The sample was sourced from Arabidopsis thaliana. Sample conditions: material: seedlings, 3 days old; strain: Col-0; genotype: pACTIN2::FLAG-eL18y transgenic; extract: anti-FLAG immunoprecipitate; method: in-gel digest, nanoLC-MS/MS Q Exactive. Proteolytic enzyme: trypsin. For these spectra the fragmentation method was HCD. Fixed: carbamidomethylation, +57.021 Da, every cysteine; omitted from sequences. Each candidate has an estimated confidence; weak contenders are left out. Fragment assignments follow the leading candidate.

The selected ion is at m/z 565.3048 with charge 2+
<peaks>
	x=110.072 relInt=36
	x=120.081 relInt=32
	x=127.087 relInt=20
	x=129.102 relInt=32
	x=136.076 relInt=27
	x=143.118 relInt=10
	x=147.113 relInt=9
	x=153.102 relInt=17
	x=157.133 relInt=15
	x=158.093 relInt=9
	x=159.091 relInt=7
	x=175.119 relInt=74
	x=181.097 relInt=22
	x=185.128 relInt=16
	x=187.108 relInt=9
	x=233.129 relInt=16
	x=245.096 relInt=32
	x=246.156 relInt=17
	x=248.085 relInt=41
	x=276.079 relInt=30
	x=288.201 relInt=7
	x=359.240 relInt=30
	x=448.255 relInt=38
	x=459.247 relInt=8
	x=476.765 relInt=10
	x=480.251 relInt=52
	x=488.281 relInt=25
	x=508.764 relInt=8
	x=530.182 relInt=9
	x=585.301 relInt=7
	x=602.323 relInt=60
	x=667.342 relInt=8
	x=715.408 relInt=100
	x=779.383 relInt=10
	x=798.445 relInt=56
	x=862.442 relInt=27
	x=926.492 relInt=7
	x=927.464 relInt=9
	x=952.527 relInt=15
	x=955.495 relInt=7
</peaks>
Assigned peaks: y6 (715.408), y1 (175.119), y5 (602.323), y7-CH4SO (798.445), y8++ (480.251), y8-CH4SO++ (448.255), internal PM(ox) (245.096), y3 (359.240), y7 (862.442), y4 (488.281), b2-H2O (153.102), y2 (246.156), internal LA (185.128), internal LA-CO (157.133), a2 (143.118), y9-CH4SO++ (476.765), y1-NH3 (158.093), y9++ (508.764), b9 (955.495), y5-NH3 (585.301)
Putative IDs: {"IGPM(ox)LNELAR": "99%"}
PTMs: oxidation on M4 | Elemental formula: C48H84N14O15S | Calculated mass: 1128.5961 Da | Backbone bonds with an ion: 9 of 9 | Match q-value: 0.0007 | Measured neutral mass: 1128.595 Da